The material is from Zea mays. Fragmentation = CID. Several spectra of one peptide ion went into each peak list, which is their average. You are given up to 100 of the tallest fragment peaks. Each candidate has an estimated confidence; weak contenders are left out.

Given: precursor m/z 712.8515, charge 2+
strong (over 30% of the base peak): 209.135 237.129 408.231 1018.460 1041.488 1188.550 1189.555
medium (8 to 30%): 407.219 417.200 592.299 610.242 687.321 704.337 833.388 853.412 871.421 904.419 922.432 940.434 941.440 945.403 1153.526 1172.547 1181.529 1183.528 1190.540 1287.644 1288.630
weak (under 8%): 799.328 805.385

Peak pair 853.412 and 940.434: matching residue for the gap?
The difference is 87.022, which corresponds to serine (S), residue mass 87.032.

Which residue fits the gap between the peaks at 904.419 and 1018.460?
Observed difference: 114.041. Matching residue: asparagine (N). Residue mass: 114.043.

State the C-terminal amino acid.
K (lysine).

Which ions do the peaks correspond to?
a2 = 209.135, b2 = 237.129, y3 = 407.219, b7^2 = 417.200, y5 = 592.299, p-17^2 = 704.337, a7 = 805.385, b7 = 833.388, y7 = 853.412, b8 = 904.419, y8-18 = 922.432, y8 = 940.434, b9 = 1018.460, y9 = 1041.488, a10 = 1153.526, b10 = 1181.529, y10 = 1188.550, y10 M+1 = 1189.555, y10 M+2 = 1190.540, y11 = 1287.644, y11 M+1 = 1288.630

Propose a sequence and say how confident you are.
{"HVFTSNFANYPK": "99%"}